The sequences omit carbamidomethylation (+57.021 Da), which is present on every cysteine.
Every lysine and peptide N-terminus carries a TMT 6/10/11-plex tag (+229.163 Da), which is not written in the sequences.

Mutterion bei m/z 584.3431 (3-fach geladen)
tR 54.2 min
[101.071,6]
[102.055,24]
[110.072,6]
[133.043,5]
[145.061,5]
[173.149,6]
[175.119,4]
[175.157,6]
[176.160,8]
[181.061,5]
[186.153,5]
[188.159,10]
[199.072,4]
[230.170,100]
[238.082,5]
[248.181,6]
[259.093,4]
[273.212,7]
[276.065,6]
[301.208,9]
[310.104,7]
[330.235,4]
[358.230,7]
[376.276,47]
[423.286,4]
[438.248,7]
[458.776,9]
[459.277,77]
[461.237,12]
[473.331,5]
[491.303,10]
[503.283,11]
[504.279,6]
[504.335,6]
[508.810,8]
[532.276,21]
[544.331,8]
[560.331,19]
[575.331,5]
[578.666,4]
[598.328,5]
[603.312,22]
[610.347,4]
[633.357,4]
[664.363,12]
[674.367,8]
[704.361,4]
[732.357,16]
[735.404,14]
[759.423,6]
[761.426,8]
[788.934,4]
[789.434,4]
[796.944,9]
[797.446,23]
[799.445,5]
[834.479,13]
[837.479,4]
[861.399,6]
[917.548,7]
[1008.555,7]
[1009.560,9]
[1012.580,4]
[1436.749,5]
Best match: TKNDVACQK
Certainty: secure, 99%
Modified residues: only the fixed ones
Elemental formula: C66[13C]12H134N17[15N]3O22S
Calculated monoisotopic mass: 1750.0016 Da
Mass error: +3.4 ppm
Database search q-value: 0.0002
Neutral mass: 1750.007 Da
Peak identities: imm Q at 101.071, imm C(cam) at 133.043, intact tag at 230.170, y1 at 376.276, b4++ at 459.277, y2 at 504.335, b5++ at 508.810, y7++ at 532.276, b6++ at 544.331, parent-NH3+++ at 578.666, y3 at 664.363, y4 at 735.404, y5 at 834.479, b4 at 917.548

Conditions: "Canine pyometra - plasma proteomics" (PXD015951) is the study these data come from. The sample was sourced from Canis lupus familiaris. Sample details: material: blood plasma. Proteolytic enzyme: trypsin. Instrument of acquisition: Q Exactive Plus.